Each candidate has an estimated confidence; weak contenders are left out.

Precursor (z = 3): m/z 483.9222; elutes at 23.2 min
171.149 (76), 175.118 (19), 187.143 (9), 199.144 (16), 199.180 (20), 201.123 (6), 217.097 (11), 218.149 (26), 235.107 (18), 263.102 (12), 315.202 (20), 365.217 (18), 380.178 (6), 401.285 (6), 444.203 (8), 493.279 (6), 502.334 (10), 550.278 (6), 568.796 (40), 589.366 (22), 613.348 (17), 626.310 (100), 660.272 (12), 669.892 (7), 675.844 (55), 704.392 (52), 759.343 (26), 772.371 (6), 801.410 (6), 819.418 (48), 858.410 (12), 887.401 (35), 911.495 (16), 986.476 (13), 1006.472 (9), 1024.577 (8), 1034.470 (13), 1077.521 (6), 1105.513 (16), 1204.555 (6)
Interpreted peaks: 218.15: y2 +AK, 365.22: y3 +F, 493.28: y4 +Q, 568.80: y10²⁺, 626.31: y11²⁺ +D, 675.84: y12²⁺ +V, 199.14: b2 +VV, 858.41: b8, 201.12: y2-NH3, 171.15: a2
Rank 1: VVDGREMAVQFAK, 99%
Modifications: none; Molecular formula: C63H104N18O19S; Matched intensity: 43%; Backbone bonds with an ion: 7 of 12

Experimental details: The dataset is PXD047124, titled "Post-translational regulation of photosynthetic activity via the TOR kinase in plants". Source organism: Nicotiana benthamiana. The digest was prepared with trypsin. These are HCD spectra acquired on Q Exactive.